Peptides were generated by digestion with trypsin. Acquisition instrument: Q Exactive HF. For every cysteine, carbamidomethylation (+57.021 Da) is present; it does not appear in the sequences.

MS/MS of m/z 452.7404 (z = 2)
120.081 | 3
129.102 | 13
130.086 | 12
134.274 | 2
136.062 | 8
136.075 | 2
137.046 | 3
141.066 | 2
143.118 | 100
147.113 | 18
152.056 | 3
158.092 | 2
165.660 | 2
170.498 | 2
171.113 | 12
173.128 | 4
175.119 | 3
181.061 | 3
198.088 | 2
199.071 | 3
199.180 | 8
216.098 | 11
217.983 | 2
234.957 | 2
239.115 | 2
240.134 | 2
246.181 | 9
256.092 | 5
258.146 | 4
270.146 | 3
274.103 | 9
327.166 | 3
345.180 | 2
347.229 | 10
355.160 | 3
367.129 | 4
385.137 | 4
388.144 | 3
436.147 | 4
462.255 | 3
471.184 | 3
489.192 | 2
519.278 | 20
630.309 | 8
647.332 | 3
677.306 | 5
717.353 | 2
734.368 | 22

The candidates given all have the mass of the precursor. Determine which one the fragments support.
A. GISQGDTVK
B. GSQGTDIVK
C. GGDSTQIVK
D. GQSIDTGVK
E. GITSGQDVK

Answer: A

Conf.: 99%
What each peak is:
  147.113 y1
  246.181 y2
  347.229 y3
  462.255 y4
  519.278 y5
  647.332 y6
  734.368 y7
  171.113 b2
  258.146 b3
  129.102 y1-H2O
  130.086 y1-NH3
  630.309 y6-NH3
  240.134 b3-H2O
  143.118 a2
  198.088 internal SQ-H2O
  216.098 internal SQ
  256.092 internal GDT-H2O
  274.103 internal GDT
  388.144 internal SQGD